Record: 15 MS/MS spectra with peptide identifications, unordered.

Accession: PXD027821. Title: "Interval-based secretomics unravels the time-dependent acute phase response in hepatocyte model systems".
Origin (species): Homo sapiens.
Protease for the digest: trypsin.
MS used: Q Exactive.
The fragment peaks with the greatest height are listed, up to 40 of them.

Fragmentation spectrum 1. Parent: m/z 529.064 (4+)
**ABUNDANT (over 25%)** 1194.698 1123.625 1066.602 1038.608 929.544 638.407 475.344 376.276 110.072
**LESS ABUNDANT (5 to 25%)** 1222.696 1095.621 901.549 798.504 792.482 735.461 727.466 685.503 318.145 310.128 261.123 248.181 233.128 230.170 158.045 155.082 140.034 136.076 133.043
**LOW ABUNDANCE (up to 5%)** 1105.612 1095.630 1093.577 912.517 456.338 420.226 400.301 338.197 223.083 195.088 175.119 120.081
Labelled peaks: 110.072 immonium H; 136.076 immonium Y; 155.082 internal GP; 195.088 internal HG; 230.170 whole tag; 233.128 internal PY-CO; 261.123 internal PY; 318.145 internal GPY; 376.276 y1; 475.344 y2; 638.407 y3; 727.466 b4; 735.461 y4; 792.482 y5; 798.504 b5; 901.549 a6; 912.517 b6-NH3; 929.544 b6; 1038.608 a7; 1066.602 b7; 1095.630 a8; 1105.612 b8-H2O; 1123.625 b8; 1194.698 a9; 1222.696 b9
Matches:
1. (+229.16)-IRIDAMHGVVGPYVK(+229.16) 98%
Modifications: a TMT 6/10/11-plex tag on the N-terminus and a TMT 6/10/11-plex tag on K15
Elemental formula: C91[13C]8H163N23[15N]2O23S
Measured neutral mass: 2112.227 Da

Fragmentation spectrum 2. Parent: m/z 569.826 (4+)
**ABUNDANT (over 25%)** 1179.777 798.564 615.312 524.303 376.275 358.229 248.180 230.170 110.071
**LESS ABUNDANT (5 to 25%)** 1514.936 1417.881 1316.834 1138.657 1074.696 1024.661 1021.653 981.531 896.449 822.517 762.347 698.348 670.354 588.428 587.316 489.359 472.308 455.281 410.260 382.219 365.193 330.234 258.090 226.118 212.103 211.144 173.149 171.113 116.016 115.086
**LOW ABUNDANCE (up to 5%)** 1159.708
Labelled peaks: 110.071 immonium H; 211.144 internal PL; 226.118 internal PQ; 230.170 whole tag; 258.090 internal PC(+57.02); 330.234 a1; 358.229 b1; 376.275 y1; 382.219 internal PQR; 455.281 b2; 489.359 y2; 587.316 a3; 588.428 y3; 615.312 b3; 698.348 b4-CH4SO; 762.347 b4; 798.564 y5; 896.449 b6-CH4SO; 1179.777 y8; 1316.834 y9; 1417.881 y10; 1514.936 y11
Matches:
1. (+229.16)-QPC(+57.02)M(+15.99)PTHPQRPLVLK(+229.16) 99%
Modifications: a TMT 6/10/11-plex tag on the N-terminus, carbamidomethylation on C3, oxidation on M4 and a TMT 6/10/11-plex tag on K15
Elemental formula: C95[13C]8H172N26[15N]2O25S2
Measured neutral mass: 2275.275 Da

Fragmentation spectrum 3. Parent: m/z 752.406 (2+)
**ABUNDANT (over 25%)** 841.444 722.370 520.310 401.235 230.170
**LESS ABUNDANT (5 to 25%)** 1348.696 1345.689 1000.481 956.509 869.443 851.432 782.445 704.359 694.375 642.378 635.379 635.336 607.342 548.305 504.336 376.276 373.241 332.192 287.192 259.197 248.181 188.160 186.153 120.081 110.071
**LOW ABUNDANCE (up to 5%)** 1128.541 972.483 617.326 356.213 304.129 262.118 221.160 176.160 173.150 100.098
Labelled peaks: 120.081 immonium F; 230.170 whole tag; 259.197 a1; 262.118 internal NF; 287.192 b1; 373.241 a2; 376.276 y1; 401.235 b2; 504.336 y2; 520.310 a3; 548.305 b3; 607.342 a4; 617.326 b4-H2O; 635.336 b4; 635.379 y3; 694.375 a5; 704.359 b5-H2O; 722.370 b5; 782.445 y4; 841.444 a6; 851.432 b6-H2O; 869.443 b6; 956.509 y6; 972.483 a7; 1000.481 b7; 1128.541 b8
Matches:
1. (+229.16)-GNFSSFMQK(+229.16) 99%
Modifications: a TMT 6/10/11-plex tag on the N-terminus and a TMT 6/10/11-plex tag on K9
Elemental formula: C62[13C]8H108N14[15N]2O18S
Measured neutral mass: 1502.797 Da

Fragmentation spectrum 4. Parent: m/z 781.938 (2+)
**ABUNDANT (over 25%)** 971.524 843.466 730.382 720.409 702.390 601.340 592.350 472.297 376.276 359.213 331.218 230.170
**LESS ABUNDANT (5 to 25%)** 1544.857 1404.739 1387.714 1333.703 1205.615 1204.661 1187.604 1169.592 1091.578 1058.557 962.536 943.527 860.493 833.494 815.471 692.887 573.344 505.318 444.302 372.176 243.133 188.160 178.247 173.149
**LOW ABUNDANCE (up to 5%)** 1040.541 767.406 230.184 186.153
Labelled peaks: 230.170 whole tag; 243.133 internal LE; 331.218 a1; 359.213 b1; 372.176 internal LEE; 376.276 y1; 444.302 a2; 472.297 b2; 505.318 y2; 573.344 a3; 592.350 y3; 601.340 b3; 702.390 a4; 720.409 y4; 730.382 b4; 815.471 a5; 833.494 y5; 843.466 b5; 943.527 a6; 962.536 y6; 971.524 b6; 1040.541 b7-H2O; 1058.557 b7; 1091.578 y7; 1169.592 b8-H2O; 1187.604 b8; 1204.661 y8
Matches:
1. (+229.16)-ELEEIQSEK(+229.16) 99%
Modifications: a TMT 6/10/11-plex tag on the N-terminus and a TMT 6/10/11-plex tag on K9
Elemental formula: C62[13C]8H117N13[15N]2O24
Measured neutral mass: 1561.861 Da

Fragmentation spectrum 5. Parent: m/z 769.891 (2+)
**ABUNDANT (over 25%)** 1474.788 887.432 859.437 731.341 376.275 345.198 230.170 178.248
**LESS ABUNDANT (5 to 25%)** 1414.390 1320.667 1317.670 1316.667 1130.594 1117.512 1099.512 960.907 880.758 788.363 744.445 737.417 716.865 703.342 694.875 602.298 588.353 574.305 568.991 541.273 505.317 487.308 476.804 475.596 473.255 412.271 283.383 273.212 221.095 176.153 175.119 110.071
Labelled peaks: 230.170 whole tag; 345.198 b1; 376.275 y1; 473.255 b2; 487.308 y2-H2O; 505.317 y2; 574.305 a3; 588.353 y3-CH4SO; 602.298 b3; 703.342 a4; 731.341 b4; 744.445 y5-CH4SO; 788.363 b5; 859.437 a6; 887.432 b6; 1099.512 b8-CH4SO; 1130.594 y8-CH4SO
Matches:
1. (+229.16)-DQEEGVM(+15.99)EK(+229.16) 99%
Modifications: a TMT 6/10/11-plex tag on the N-terminus, oxidation on M7 and a TMT 6/10/11-plex tag on K9
Elemental formula: C58[13C]8H109N13[15N]2O24S
Measured neutral mass: 1537.767 Da

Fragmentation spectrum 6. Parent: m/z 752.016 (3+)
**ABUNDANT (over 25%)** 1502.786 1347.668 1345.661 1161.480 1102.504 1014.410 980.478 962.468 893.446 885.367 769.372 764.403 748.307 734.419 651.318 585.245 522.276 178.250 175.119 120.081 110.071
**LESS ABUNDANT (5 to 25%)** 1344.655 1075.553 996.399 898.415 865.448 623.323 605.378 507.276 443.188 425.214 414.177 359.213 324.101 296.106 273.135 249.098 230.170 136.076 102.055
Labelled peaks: 102.055 immonium E; 110.071 immonium H; 120.081 immonium F; 136.076 immonium Y; 175.119 y1; 230.170 whole tag; 296.106 internal YC(+57.02)-CO; 324.101 internal YC(+57.02); 359.213 b1; 414.177 internal FEH; 425.214 y3; 443.188 y6²⁺; 522.276 b2; 585.245 y4; 623.323 a3; 651.318 b3; 748.307 y5; 764.403 b4; 865.448 a5; 885.367 y6; 893.446 b5; 962.468 b6-H2O; 980.478 b6; 996.399 y7-H2O; 1014.410 y7; 1075.553 b7-H2O; 1161.480 y8
Matches:
1. (+229.16)-EYELESLFEHYC(+57.02)YSR 99%
Modifications: a TMT 6/10/11-plex tag on the N-terminus and carbamidomethylation on C12
Elemental formula: C99[13C]4H145N22[15N]O32S
Measured neutral mass: 2253.026 Da

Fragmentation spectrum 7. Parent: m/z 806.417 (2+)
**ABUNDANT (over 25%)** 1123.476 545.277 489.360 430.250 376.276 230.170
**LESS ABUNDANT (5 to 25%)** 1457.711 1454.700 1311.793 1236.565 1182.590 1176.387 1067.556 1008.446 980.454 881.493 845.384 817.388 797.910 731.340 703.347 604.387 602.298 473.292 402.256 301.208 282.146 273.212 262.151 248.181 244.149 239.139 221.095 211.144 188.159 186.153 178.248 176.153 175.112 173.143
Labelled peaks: 230.170 whole tag; 273.212 a1; 301.208 b1; 376.276 y1; 402.256 a2; 430.250 b2; 489.360 y2; 545.277 b3; 602.298 b4; 604.387 y3; 703.347 a5; 731.340 b5; 797.910 precursor-NH3²⁺; 817.388 a6; 845.384 b6; 881.493 y5; 980.454 a7; 1008.446 b7; 1067.556 y7; 1123.476 b8; 1182.590 y8; 1236.565 b9
Matches:
1. (+229.16)-AEDGENYDIK(+229.16) 99%
Modifications: a TMT 6/10/11-plex tag on the N-terminus and a TMT 6/10/11-plex tag on K10
Elemental formula: C64[13C]8H112N14[15N]2O25
Measured neutral mass: 1610.819 Da

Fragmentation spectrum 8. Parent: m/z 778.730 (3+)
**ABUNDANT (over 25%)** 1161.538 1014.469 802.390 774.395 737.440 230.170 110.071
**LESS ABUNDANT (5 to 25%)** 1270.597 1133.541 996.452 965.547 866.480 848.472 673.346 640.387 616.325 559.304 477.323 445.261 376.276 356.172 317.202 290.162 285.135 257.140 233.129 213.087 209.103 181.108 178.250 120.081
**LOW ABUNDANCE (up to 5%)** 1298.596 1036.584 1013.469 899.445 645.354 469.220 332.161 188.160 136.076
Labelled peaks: 110.071 immonium H; 120.081 immonium F; 136.076 immonium Y; 181.108 internal HA-CO; 209.103 internal HA; 213.087 internal PD; 230.170 whole tag; 257.140 internal FH-CO; 285.135 internal FH; 317.202 b1; 356.172 internal FHA; 376.276 y1; 445.261 b2; 477.323 y2; 559.304 b3; 616.325 b4; 640.387 y3; 645.354 a5; 673.346 b5; 737.440 y4; 774.395 a6; 802.390 b6; 848.472 y5-H2O; 866.480 y5; 899.445 b7; 965.547 y6; 996.452 b8-H2O; 1014.469 b8; 1036.584 y7; 1133.541 a9; 1161.538 b9; 1270.597 a10; 1298.596 b10
Matches:
1. (+229.16)-SQNGGEPDFHAVEPYTK(+229.16) 99%
Modifications: a TMT 6/10/11-plex tag on the N-terminus and a TMT 6/10/11-plex tag on K17
Elemental formula: C98[13C]8H158N24[15N]2O33
Measured neutral mass: 2333.168 Da

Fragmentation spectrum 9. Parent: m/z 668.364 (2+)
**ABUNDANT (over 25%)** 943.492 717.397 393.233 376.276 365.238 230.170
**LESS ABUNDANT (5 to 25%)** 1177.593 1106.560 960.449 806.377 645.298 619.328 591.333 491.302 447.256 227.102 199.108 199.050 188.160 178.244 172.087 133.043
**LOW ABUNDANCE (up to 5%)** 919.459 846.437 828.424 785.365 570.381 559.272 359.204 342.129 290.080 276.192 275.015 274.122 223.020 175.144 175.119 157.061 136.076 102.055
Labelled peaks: 102.055 immonium E; 136.076 immonium Y; 199.108 internal PE-CO; 227.102 internal PE; 230.170 whole tag; 342.129 internal PED; 359.204 y4²⁺; 365.238 a1; 376.276 y1; 393.233 b1; 491.302 y2; 591.333 a3; 619.328 b3; 717.397 y4; 828.424 y5-H2O; 846.437 y5; 943.492 y6; 960.449 b6
Matches:
1. (+229.16)-YPEPEDK(+229.16) 99%
Modifications: a TMT 6/10/11-plex tag on the N-terminus and a TMT 6/10/11-plex tag on K7
Elemental formula: C55[13C]8H96N10[15N]2O19
Measured neutral mass: 1334.713 Da

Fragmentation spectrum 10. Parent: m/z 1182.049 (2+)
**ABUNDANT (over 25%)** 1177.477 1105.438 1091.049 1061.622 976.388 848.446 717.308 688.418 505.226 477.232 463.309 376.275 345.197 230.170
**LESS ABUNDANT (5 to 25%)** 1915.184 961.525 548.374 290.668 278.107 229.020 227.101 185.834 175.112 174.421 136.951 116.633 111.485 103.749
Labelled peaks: 227.101 internal PE; 230.170 whole tag; 345.197 b1; 376.275 y1; 463.309 y2; 477.232 a2; 505.226 b2; 688.418 y4; 717.308 b4; 848.446 y5; 961.525 y6; 976.388 b7; 1105.438 b8
Matches:
1. (+229.16)-DC(+57.02)PDGSDEAPEIC(+57.02)PQSK(+229.16) 99%
Modifications: a TMT 6/10/11-plex tag on the N-terminus, carbamidomethylation on C2, carbamidomethylation on C13 and a TMT 6/10/11-plex tag on K17
Elemental formula: C91[13C]8H157N23[15N]2O37S2
Measured neutral mass: 2362.083 Da

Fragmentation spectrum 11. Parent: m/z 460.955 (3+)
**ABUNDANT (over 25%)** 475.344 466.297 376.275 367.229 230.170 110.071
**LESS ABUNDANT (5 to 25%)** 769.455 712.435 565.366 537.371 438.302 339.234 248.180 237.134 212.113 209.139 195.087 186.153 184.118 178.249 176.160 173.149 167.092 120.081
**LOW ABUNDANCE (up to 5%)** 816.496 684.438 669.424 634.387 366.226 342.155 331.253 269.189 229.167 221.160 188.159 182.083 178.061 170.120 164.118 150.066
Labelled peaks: 110.071 immonium H; 120.081 immonium F; 167.092 internal GH-CO; 184.118 b1²⁺; 195.087 internal GH; 209.139 internal HV-CO; 230.170 whole tag; 237.134 internal HV; 339.234 a1; 342.155 internal FGH; 367.229 b1; 376.275 y1; 438.302 a2; 466.297 b2; 475.344 y2; 537.371 a3; 565.366 b3; 669.424 y4; 684.438 a4; 712.435 b4; 769.455 b5; 816.496 y5
Matches:
1. (+229.16)-HVVFGHVK(+229.16) 99%
Modifications: a TMT 6/10/11-plex tag on the N-terminus and a TMT 6/10/11-plex tag on K8
Elemental formula: C60[13C]8H107N15[15N]2O13
Measured neutral mass: 1379.843 Da

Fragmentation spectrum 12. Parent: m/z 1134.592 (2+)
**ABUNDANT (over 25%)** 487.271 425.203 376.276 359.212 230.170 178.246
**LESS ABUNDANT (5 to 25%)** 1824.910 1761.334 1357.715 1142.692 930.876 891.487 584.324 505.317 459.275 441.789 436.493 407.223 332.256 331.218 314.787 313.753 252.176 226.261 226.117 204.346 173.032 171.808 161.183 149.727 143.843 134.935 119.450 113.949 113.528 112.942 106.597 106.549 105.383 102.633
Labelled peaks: 230.170 whole tag; 331.218 a1; 359.212 b1; 376.276 y1; 425.203 internal PPTE; 459.275 a2; 487.271 b2; 505.317 y2; 584.324 b3; 1357.715 y11
Matches:
1. (+229.16)-EQPPTEPGPQSASEVEK(+229.16) 90%
Modifications: a TMT 6/10/11-plex tag on the N-terminus and a TMT 6/10/11-plex tag on K17
Elemental formula: C92[13C]8H160N22[15N]2O35
Measured neutral mass: 2267.169 Da

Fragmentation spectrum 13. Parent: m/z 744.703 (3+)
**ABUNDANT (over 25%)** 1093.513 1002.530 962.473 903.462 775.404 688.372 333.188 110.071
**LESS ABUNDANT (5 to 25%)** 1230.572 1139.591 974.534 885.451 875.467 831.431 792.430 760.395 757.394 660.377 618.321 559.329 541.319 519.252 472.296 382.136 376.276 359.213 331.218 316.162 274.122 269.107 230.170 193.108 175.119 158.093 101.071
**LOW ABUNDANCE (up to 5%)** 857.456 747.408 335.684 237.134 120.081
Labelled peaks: 101.071 immonium Q; 110.071 immonium H; 158.093 y1-NH3; 175.119 y1; 230.170 whole tag; 237.134 internal VH; 269.107 internal HM; 274.122 internal MAA; 316.162 y3-NH3; 331.218 a1; 333.188 y3; 359.213 b1; 472.296 b2; 519.252 y5; 541.319 b3-H2O; 559.329 b3; 618.321 y6; 660.377 a4; 688.372 b4; 747.408 a5; 757.394 b5-H2O; 760.395 y8; 775.404 b5; 831.431 y9; 875.467 a6; 885.451 b6-H2O; 903.462 b6; 962.473 y10; 974.534 a7; 1002.530 b7; 1093.513 y11; 1139.591 b8; 1230.572 y12
Matches:
1. (+229.16)-ELSESQVHMMAAAVADGTR 99%
Modifications: a TMT 6/10/11-plex tag on the N-terminus
Elemental formula: C89[13C]4H155N26[15N]O32S2
Measured neutral mass: 2231.087 Da

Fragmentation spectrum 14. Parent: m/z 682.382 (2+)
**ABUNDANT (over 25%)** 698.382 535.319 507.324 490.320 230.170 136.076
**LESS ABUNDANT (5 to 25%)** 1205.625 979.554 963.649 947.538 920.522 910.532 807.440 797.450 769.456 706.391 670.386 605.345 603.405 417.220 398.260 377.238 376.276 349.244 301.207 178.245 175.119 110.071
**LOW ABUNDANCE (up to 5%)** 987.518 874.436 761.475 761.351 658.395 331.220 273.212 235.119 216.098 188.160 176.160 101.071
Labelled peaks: 101.071 immonium Q; 175.119 y1; 230.170 whole tag; 349.244 a1; 377.238 b1; 417.220 y3; 490.320 b2; 603.405 b3; 761.351 y7; 761.475 b5; 874.436 y8; 947.538 b7; 987.518 y9
Matches:
1. (+229.16)-FLITGADQNR 99%
Modifications: a TMT 6/10/11-plex tag on the N-terminus
Elemental formula: C57[13C]4H99N16[15N]O18
Measured neutral mass: 1362.749 Da

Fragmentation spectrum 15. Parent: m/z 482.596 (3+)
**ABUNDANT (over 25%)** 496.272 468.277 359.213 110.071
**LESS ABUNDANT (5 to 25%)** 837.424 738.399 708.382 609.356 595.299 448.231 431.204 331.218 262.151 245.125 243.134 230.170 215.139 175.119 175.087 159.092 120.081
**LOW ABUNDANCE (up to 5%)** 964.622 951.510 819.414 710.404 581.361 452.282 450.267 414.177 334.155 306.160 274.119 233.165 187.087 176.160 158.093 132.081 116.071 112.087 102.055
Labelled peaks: 102.055 immonium E; 110.071 immonium H; 112.087 immonium R-NH3; 120.081 immonium F; 158.093 y1-NH3; 159.092 immonium W; 175.119 y1; 215.139 internal LE-CO; 230.170 whole tag; 243.134 internal LE; 245.125 y2-NH3; 262.151 y2; 274.119 internal WS; 306.160 internal FW-CO; 331.218 a1; 334.155 internal FW; 359.213 b1; 431.204 y3-NH3; 448.231 y3; 468.277 a2; 496.272 b2; 581.361 a3; 595.299 y4; 609.356 b3; 708.382 y5; 710.404 a4; 738.399 b4; 819.414 y6-H2O; 837.424 y6
Matches:
1. (+229.16)-EHLELFWSR 99%
Modifications: a TMT 6/10/11-plex tag on the N-terminus
Elemental formula: C65[13C]4H101N16[15N]O17
Measured neutral mass: 1444.766 Da